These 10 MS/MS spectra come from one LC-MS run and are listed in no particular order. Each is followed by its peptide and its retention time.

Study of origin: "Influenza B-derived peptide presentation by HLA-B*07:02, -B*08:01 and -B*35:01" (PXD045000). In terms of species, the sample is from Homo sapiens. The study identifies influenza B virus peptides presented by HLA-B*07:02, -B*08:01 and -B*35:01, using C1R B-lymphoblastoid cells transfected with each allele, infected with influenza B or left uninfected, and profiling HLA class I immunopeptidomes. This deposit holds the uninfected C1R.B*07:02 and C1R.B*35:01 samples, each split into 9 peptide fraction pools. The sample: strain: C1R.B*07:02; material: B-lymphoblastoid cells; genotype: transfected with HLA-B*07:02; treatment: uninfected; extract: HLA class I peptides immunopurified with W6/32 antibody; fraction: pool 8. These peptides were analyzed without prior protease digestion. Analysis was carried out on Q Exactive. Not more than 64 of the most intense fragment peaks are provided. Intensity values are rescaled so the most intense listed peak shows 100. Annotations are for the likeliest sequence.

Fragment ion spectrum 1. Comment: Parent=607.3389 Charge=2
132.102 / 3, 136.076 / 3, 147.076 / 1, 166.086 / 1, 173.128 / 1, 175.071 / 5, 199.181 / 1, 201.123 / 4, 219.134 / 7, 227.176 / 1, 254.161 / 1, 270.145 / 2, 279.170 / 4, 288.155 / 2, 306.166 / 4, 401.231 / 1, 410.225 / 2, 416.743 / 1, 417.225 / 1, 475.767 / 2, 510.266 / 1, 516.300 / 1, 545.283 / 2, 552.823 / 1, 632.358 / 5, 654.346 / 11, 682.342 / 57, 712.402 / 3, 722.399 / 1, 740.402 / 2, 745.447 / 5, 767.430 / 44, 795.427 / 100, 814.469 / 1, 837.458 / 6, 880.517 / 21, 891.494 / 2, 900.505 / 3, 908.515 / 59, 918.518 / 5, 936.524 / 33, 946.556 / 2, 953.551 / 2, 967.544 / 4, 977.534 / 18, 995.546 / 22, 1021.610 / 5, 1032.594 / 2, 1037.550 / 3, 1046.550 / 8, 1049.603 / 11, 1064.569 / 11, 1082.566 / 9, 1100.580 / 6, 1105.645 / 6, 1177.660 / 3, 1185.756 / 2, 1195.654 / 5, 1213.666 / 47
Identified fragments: 132.102 = y1 +L, 219.134 = y2 +S, 306.166 = y3 +S, 953.551 = y8, 417.225 = b3 +YPR, 545.283 = b4 +Q, 682.342 = b5 +H, 795.427 = b6 +L, 908.515 = b7 +I, 995.546 = b8 +S, 1082.566 = b9 +S, 201.123 = y2-18, 288.155 = y3-18, 936.524 = y8-17, 1032.594 = y9-18, 977.534 = b8-18, 1064.569 = b9-18, 654.346 = a5, 767.430 = a6, 880.517 = a7, 967.544 = a8, 1213.666 = prec, 147.076 = int(SS-28), 175.071 = int(SS), 199.181 = int(LI-28), 227.176 = int(LI), 254.161 = int(PR), 632.358 = int(PRQHL), 745.447 = int(PRQHLI), 136.076 = Y immonium
Rank 1: YPRQHLISSL (high, 99%)
Retention time: 33.7 min

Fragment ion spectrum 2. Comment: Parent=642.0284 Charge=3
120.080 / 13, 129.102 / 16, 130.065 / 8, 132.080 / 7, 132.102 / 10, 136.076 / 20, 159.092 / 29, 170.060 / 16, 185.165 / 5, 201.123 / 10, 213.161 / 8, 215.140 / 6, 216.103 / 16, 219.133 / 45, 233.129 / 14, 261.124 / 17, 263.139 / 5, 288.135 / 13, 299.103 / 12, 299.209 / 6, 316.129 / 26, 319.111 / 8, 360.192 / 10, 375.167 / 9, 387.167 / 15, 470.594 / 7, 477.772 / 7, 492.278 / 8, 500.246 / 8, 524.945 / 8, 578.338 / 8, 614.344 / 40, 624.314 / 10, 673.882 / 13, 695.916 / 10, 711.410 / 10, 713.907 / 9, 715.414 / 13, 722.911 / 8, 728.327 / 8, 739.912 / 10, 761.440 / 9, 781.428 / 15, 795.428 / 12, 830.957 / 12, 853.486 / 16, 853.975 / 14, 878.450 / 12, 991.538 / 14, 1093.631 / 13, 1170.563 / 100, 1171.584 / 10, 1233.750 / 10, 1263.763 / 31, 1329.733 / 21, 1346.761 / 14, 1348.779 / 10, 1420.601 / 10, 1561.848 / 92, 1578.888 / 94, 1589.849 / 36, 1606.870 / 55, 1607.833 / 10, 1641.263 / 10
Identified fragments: 219.133 = y2 +LS, 316.129 = b2 +WE, 387.167 = b3 +A, 500.246 = b4 +L, 878.450 = b7 +IHQ, 991.538 = b8 +L, 1346.761 = b11 +KIN, 673.882 = b11^2, 1606.870 = b13 +PY, 853.486 = b14^2 +V, 201.123 = y2-18, 1329.733 = b11-17, 1589.849 = b13-17, 795.428 = b13-17^2, 288.135 = a2, 1578.888 = a13, 360.192 = int(PYV), 375.167 = int(NPY), 136.076 = Y immonium, 159.092 = W immonium
Rank 1: WEALIHQLKINPYVLS (high, 99%)
Retention time: 63.2 min

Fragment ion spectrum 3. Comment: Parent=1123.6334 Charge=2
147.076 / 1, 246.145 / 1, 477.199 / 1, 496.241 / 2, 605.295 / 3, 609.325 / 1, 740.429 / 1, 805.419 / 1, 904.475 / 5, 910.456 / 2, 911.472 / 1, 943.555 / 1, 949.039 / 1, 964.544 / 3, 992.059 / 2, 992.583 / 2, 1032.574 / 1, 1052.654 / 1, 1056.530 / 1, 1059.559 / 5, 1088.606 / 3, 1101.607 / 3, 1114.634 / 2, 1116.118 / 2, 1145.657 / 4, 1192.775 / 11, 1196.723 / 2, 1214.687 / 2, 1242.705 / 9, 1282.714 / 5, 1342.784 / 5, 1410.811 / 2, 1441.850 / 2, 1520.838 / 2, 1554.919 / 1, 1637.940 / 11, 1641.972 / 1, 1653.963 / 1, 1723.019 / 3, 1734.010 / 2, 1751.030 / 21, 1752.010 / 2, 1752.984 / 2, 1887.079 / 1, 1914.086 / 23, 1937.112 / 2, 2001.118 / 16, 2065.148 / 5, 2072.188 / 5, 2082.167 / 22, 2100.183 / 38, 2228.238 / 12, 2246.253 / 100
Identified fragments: 147.076 = y1 +Q, 246.145 = y2 +V, 496.241 = y4 +YS, 609.325 = y5 +I, 964.544 = y8 +KQV, 1101.607 = y9 +H, 1214.687 = y10 +L, 1342.784 = y11 +K, 1441.850 = y12 +V, 1641.972 = y14 +SL, 477.199 = b4, 605.295 = b5 +K, 904.475 = b8 +SLV, 1032.574 = b9 +K, 1145.657 = b10 +L, 1282.714 = b11 +H, 1410.811 = b12 +K, 1637.940 = b14 +QV, 1751.030 = b15 +I, 1914.086 = b16 +Y, 2001.118 = b17 +S, 2100.183 = b18 +V, 1734.010 = b15-17, 949.039 = b16-17^2, 992.059 = b17-18^2, 2082.167 = b18-18, 1723.019 = a15, 2072.188 = a18, 1114.634 = prec-18^2, 2246.253 = prec
Rank 1: YPSEKSLVKLHKQVIYSVQ (high, 99%)
Retention time: 35.7 min

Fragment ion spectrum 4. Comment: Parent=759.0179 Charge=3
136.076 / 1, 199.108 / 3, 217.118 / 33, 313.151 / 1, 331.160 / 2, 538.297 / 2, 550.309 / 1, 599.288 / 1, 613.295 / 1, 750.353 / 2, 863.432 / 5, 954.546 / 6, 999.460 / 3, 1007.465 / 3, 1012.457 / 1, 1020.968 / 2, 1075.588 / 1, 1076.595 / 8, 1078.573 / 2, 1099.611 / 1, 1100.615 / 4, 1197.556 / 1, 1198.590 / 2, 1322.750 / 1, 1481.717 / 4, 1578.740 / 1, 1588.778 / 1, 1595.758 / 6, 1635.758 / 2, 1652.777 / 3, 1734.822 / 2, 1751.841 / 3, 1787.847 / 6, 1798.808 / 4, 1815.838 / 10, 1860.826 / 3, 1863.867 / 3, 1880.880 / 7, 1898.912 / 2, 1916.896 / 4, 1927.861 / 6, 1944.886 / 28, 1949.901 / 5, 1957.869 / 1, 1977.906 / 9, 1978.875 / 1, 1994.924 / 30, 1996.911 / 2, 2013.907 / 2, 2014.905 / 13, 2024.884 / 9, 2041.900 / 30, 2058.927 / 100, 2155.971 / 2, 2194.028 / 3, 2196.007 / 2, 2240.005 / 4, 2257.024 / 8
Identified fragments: 217.118 = y2 +PT, 331.160 = y3 +N, 199.108 = b2 +TP, 613.295 = b5 +EER, 750.353 = b6 +H, 863.432 = b7 +L, 1078.573 = b9 +SK, 1481.717 = b12 +M(+15.99)QQ, 1595.758 = b13 +N, 1652.777 = b14 +G, 1815.838 = b15 +Y, 1944.886 = b16 +E, 2058.927 = b17 +N, 2155.971 = b18 +P, 313.151 = y3-18, 1578.740 = b13-17, 1588.778 = b14-64, 1635.758 = b14-17, 1751.841 = b15-64, 1798.808 = b15-17, 1880.880 = b16-64, 1927.861 = b16-17, 1994.924 = b17-64, 2041.900 = b17-17, 1020.968 = b17-18^2, 1787.847 = a15, 1916.896 = a16, 136.076 = Y immonium
Rank 1: TPEERHLSKM(+15.99)QQNGYENPT (high, 99%)
Retention time: 22.0 min

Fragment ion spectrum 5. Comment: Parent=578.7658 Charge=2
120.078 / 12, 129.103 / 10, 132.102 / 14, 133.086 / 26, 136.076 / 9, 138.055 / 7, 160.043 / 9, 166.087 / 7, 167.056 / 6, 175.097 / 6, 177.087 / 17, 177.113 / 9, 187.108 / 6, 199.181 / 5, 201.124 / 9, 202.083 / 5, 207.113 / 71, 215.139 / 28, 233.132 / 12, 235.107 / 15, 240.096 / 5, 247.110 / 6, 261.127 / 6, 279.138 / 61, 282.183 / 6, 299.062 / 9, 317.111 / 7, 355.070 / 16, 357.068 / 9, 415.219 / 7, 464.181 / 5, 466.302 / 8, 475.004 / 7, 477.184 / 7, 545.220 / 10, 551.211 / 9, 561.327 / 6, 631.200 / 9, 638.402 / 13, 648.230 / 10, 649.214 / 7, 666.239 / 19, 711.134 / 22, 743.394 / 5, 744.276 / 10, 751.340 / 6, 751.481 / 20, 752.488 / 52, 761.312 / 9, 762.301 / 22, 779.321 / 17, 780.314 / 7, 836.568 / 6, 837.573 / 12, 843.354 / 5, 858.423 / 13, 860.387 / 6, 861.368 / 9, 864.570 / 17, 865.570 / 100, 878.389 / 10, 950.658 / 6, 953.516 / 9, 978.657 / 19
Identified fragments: 132.102 = y1 +L, 279.138 = y2 +M(+15.99), 235.107 = b2 +SF, 464.181 = b4 +DN, 551.211 = b5 +S, 666.239 = b6 +D, 779.321 = b7 +L, 878.389 = b8 +V, 215.139 = y2-64, 261.127 = y2-18, 743.394 = y7-64, 858.423 = y8-64, 648.230 = b6-18, 649.214 = b6-17, 761.312 = b7-18, 762.301 = b7-17, 860.387 = b8-18, 861.368 = b8-17, 207.113 = a2, 317.111 = int(DNS), 415.219 = int(SDLV)
Rank 1: SFDNSDLVM(+15.99)L (high, 99%)
Retention time: 67.1 min

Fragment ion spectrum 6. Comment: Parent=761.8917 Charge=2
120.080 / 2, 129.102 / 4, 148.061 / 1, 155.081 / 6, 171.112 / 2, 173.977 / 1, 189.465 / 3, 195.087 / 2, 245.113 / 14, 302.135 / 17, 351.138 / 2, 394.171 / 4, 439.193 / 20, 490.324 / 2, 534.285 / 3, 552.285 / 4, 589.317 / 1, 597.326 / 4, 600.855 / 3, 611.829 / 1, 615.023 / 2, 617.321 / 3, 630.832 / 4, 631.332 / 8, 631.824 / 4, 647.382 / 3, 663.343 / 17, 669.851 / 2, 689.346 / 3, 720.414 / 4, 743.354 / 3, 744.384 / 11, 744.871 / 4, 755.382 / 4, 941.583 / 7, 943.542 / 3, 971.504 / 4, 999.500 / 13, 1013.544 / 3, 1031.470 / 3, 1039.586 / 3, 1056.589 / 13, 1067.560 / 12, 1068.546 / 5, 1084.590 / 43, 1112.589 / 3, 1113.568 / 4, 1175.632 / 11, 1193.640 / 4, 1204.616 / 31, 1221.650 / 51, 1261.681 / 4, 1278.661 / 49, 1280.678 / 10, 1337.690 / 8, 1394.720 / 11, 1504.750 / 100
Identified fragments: 148.061 = y1 +E, 245.113 = y2 +P, 302.135 = y3 +G, 439.193 = y4 +H, 552.285 = y5 +L, 999.500 = y9, 1112.589 = y10 +L, 1280.678 = y12 +PA, 1337.690 = y13 +G, 1394.720 = y14 +G, 971.504 = b10, 1084.590 = b11 +L, 1221.650 = b12 +H, 1278.661 = b13 +G, 689.346 = y14-17^2, 394.171 = b5-17, 1067.560 = b11-17, 534.285 = b11-17^2, 1204.616 = b12-17, 630.832 = b13-18^2, 631.332 = b13-17^2, 1056.589 = a11, 155.081 = int(GP), 171.112 = int(LG), 195.087 = int(HG), 120.080 = F immonium
Rank 1: QGGPALGRSFLHGPE (high, 99%)
Retention time: 38.2 min

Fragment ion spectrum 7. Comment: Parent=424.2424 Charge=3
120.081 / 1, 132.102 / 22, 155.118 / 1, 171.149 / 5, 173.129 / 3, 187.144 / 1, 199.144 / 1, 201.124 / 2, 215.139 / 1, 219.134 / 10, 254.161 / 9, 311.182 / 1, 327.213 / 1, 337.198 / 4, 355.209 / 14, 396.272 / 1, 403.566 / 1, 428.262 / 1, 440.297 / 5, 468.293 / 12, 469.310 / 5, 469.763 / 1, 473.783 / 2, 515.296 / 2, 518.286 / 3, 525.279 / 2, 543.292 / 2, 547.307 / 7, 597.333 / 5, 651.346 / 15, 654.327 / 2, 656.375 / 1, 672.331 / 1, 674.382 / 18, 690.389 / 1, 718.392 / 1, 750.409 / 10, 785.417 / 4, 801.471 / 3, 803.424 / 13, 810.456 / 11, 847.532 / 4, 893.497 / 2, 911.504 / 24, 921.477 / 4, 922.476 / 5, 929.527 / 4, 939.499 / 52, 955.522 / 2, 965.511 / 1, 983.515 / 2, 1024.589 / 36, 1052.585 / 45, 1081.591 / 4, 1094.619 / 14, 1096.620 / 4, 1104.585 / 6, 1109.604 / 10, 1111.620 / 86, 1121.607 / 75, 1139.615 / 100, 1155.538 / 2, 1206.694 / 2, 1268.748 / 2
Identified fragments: 132.102 = y1 +L, 219.134 = y2 +S, 674.382 = y6, 803.424 = y7 +E, 254.161 = b2 +RP, 355.209 = b3 +T, 468.293 = b4 +L, 597.333 = b5 +E, 810.456 = b7 +GR, 939.499 = b8 +E, 1052.585 = b9 +L, 1139.615 = b10 +S, 201.124 = y2-18, 656.375 = y6-18, 785.417 = y7-18, 337.198 = b3-18, 922.476 = b8-17, 518.286 = b9-17^2, 1121.607 = b10-18, 327.213 = a3, 440.297 = a4, 911.504 = a8, 1024.589 = a9, 1111.620 = a10, 187.144 = int(TL-28), 215.139 = int(TL)
Rank 1: RPTLEGRELSL (high, 99%)
Retention time: 36.2 min

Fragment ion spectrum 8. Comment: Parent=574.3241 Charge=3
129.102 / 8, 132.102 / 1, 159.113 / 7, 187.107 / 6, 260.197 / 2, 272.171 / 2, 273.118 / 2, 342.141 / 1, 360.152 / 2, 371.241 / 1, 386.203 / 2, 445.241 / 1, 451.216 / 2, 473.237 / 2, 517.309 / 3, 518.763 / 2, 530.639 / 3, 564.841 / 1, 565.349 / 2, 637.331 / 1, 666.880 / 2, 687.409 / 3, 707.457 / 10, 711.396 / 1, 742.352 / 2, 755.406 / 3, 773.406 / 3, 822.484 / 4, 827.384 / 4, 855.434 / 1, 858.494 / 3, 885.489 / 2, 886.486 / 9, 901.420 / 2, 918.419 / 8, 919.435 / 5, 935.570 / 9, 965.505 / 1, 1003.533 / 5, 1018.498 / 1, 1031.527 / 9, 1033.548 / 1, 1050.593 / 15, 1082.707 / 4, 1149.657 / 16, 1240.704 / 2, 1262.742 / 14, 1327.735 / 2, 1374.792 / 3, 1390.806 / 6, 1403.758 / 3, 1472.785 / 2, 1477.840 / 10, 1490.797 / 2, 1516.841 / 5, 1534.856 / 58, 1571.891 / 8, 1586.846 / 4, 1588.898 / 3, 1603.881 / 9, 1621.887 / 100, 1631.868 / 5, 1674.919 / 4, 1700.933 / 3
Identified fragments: 132.102 = y1 +L, 707.457 = y5, 822.484 = y6 +D, 935.570 = y7 +I, 1050.593 = y8 +D, 1149.657 = y9 +V, 1262.742 = y10 +I, 1390.806 = y11 +Q, 1477.840 = y12 +S, 1534.856 = y13 +G, 1621.887 = y14 +S, 187.107 = b2 +VS, 1516.841 = y13-18, 1603.881 = y14-18, 159.113 = a2, 273.118 = int(GSQ), 360.152 = int(SGSQ), 386.203 = int(GSQI)
Rank 1: VSGSQIVDIDKRKYL (high, 99%)
Retention time: 37.1 min

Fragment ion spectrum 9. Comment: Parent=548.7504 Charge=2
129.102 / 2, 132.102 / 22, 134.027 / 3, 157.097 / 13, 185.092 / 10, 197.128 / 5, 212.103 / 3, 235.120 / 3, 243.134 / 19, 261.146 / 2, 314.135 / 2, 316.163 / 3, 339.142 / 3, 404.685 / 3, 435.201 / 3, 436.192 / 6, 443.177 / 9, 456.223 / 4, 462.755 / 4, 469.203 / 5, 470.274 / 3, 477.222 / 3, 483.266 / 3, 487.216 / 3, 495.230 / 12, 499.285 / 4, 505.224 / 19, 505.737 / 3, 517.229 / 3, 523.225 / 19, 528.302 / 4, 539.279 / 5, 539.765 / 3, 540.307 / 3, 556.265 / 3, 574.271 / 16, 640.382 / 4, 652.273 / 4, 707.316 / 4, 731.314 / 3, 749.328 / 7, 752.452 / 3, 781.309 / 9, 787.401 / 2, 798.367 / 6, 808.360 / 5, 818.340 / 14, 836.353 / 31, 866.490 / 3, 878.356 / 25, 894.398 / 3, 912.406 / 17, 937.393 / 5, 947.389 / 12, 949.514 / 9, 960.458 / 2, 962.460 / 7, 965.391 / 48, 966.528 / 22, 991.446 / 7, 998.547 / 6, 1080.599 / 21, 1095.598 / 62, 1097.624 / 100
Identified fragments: 132.102 = y1 +L, 261.146 = y2 +E, 477.222 = y4 +SE, 574.271 = y5 +P, 798.367 = y7 +SH, 912.406 = y8 +N, 505.224 = y9^2 +P, 185.092 = b2 +SP, 523.225 = b5 +NSH, 707.316 = b7 +PS, 836.353 = b8 +E, 965.391 = b9 +E, 243.134 = y2-18, 556.265 = y5-18, 894.398 = y8-18, 991.446 = y9-18, 818.340 = b8-18, 947.389 = b9-18, 157.097 = a2, 495.230 = a5, 808.360 = a8, 212.103 = int(PN), 235.120 = int(HP), 314.135 = int(PSE), 339.142 = int(NSH), 436.192 = int(PNSH), 443.177 = int(PSEE)
Rank 1: SPNSHPSEEL (high, 99%)
Retention time: 24.7 min

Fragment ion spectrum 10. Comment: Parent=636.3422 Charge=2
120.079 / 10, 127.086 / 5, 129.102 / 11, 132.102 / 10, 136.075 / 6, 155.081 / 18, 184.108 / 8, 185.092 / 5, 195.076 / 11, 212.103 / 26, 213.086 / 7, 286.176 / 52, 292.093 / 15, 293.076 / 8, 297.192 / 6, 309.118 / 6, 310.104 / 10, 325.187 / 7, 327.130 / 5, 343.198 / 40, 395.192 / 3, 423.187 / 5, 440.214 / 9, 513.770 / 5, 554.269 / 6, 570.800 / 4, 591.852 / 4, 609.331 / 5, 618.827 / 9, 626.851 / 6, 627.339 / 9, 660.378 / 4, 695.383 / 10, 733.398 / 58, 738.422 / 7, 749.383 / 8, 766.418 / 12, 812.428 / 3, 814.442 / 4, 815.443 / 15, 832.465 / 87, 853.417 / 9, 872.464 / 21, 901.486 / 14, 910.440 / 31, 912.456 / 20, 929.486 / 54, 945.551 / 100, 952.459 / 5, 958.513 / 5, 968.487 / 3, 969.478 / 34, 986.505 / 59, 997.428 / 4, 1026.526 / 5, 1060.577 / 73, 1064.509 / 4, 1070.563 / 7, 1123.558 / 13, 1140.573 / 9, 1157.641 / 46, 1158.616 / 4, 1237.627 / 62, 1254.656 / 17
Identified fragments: 132.102 = y1 +L, 286.176 = y3 +PG, 343.198 = y4 +G, 733.398 = y7 +RAY, 832.465 = y8 +V, 945.551 = y9 +L, 1060.577 = y10 +D, 1157.641 = y11 +P, 212.103 = b2 +NP, 327.130 = b3 +D, 440.214 = b4 +L, 695.383 = b6 +VR, 766.418 = b7 +A, 929.486 = b8 +Y, 986.505 = b9 +G, 1140.573 = b11 +PG, 325.187 = y4-18, 815.443 = y8-17, 195.076 = b2-17, 309.118 = b3-18, 310.104 = b3-17, 423.187 = b4-17, 912.456 = b8-17, 968.487 = b9-18, 969.478 = b9-17, 1123.558 = b11-17, 184.108 = a2, 738.422 = a7, 901.486 = a8, 958.513 = a9, 627.339 = prec-18^2, 127.086 = int(GP-28), 155.081 = int(GP), 185.092 = int(PD-28), 213.086 = int(PD), 136.075 = Y immonium
Rank 1: NPDLVRAYGPGL (high, 99%)
Retention time: 48.7 min